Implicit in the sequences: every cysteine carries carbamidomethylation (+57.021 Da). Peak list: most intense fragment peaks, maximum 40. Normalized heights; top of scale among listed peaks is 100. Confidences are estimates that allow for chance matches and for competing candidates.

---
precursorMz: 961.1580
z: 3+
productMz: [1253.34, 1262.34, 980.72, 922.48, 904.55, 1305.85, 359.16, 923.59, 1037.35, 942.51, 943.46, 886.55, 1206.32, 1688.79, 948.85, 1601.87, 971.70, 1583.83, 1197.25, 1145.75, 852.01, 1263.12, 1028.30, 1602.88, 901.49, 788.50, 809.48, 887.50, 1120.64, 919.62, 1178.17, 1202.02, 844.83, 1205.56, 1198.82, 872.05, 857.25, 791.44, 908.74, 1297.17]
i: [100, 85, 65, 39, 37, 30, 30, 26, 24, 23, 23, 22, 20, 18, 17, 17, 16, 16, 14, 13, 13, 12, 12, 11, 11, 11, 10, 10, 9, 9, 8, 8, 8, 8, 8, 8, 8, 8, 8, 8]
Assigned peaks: 359.16 -> y3+, 788.50 -> y7+, 791.44 -> b8-H2O+, 809.48 -> b8+, 901.49 -> y8+, 904.55 -> b9-H2O+, 922.48 -> b9+, 923.59 -> b9+ iso1, 971.70 -> y19-H2O++, 980.72 -> y19++, 1028.30 -> y20-H2O++, 1037.35 -> y20++, 1120.64 -> b11+, 1205.56 -> b24++, 1253.34 -> b25-H2O++, 1262.34 -> b25++, 1305.85 -> b26++
Candidates:
  TTSATSFIIPTTGTGAWESALTNTLSPR (strong, 90%)
Elemental formula: C126H201N33O44; Calculated monoisotopic mass: 2880.4505 Da; Precursor mass error: +0.6 ppm; Intensity explained: 63%; Bond coverage: 8 of 27; Taxon: Ceratopteris richardii

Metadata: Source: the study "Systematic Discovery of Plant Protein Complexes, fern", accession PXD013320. In terms of species, the sample is from Ceratopteris richardii. Sample details: run type: fraction series; material: frond extract; extract: native extract, size exclusion chromatography. Proteolysis was carried out with trypsin. Acquired on Orbitrap Fusion. Low-resolution MS/MS; allow 0.5 m/z on fragment masses.